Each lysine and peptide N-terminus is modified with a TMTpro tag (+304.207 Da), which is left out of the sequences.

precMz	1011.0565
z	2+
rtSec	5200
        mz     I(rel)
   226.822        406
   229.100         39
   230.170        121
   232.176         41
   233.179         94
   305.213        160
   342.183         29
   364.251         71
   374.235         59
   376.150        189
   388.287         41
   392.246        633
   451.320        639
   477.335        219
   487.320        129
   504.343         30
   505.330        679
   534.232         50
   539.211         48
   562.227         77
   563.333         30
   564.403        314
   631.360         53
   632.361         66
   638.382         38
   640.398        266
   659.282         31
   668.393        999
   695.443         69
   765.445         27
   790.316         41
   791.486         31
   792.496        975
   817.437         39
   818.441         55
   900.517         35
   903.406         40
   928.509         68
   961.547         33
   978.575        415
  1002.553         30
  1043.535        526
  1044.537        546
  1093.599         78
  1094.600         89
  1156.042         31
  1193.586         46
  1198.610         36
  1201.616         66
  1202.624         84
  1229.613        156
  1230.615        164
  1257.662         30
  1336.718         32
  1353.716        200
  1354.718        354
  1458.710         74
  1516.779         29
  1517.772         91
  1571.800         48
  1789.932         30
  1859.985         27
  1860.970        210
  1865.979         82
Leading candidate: SIYPYDWPMIK
Reliability: 99%
Modified residues: only the fixed ones
Formula: C85[13C]14H147N15[15N]4O23S
Bond coverage: 10 of 10
Taxon: Bdellovibrio bacteriovorus
Precursor neutral mass: 2020.098 Da
Residues the ladder does not order: none
Assignments: 229.100 = int. PM, 305.213 = tag ion, 342.183 = int. PMI, 364.251 = a1, 376.150 = int. PYD, 392.246 = b1, 451.320 = y1, 477.335 = a2, 487.320 = b2-H2O, 505.330 = b2, 539.211 = int. YPYD, 562.227 = int. PYDW, 564.403 = y2, 640.398 = a3, 659.282 = int. PYDWP, 668.393 = b3, 695.443 = y3, 765.445 = b4, 790.316 = int. PYDWPM, 792.496 = y4, 900.517 = a5, 928.509 = b5, 961.547 = y5-NH3, 978.575 = y5, 1043.535 = b6, 1044.537 = b6 13C, 1093.599 = y6, 1094.600 = y6 13C, 1201.616 = a7, 1202.624 = a7 13C, 1229.613 = b7, 1230.615 = b7 13C, 1353.716 = y8, 1516.779 = y9

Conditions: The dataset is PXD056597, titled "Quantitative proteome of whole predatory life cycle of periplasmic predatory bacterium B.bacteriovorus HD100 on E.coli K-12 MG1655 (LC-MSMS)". The sample was sourced from Bdellovibrio bacteriovorus HD100. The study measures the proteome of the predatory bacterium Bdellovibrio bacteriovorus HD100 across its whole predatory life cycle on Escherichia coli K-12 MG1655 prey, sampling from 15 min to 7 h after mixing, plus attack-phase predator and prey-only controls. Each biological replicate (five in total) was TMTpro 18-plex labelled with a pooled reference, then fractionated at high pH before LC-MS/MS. Recorded for this sample: strain: HD100 and K-12 MG1655; material: cell pellet; genotype: wild type; medium: Ca/HEPES buffer. For digestion, trypsin was used. MS instrument: Orbitrap Fusion Lumos.